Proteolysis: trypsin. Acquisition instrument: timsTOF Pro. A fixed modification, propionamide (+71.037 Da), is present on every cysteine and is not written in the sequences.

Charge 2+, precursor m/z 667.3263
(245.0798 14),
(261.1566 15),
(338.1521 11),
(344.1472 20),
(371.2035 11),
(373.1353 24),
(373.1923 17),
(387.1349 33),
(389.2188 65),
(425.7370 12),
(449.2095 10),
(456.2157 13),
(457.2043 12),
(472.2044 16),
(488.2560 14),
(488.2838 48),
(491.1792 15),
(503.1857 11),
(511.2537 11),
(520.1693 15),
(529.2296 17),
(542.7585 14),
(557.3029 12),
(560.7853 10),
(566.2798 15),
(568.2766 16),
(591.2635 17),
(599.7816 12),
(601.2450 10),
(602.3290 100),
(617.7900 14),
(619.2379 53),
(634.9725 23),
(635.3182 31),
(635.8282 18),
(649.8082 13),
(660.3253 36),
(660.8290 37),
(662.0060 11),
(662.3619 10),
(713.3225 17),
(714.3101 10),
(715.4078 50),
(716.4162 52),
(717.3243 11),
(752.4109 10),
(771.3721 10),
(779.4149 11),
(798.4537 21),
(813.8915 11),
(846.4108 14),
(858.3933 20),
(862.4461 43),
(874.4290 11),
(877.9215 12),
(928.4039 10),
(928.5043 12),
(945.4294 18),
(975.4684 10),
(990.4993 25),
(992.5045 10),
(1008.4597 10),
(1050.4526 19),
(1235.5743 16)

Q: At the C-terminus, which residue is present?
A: The residue is lysine (K).

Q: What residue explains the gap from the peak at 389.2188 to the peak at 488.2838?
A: A difference of 99.0650 is observed; it matches valine (V), residue mass 99.0684.

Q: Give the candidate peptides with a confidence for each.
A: VDEQM[Oxidation]LNVQNK (prob. 0.99)

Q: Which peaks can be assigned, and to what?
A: 261.1566: y2 | 344.1472: b3 | 371.2035: y3-H2O | 373.1353: internal DEQ | 389.2188: y3 | 472.2044: b4 | 488.2838: y4 | 520.1693: internal DEQM[Oxidation] | 602.3290: y5 | 617.7900: y10++ | 619.2379: b5 | 714.3101: b6-H2O | 715.4078: y6 | 862.4461: y7 | 928.4039: b8-NH3 | 945.4294: b8 | 990.4993: y8

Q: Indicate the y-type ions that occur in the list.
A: y2, y3, y4, y5, y6, y7, y8 and y10.

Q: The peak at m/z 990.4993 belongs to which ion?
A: At m/z 990.4993: y8, corresponding to the last 8 residues (QMLNVQNK), charge 1+.

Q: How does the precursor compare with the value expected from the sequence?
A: The error is +2.8 ppm, given a calculated m/z of 667.3245.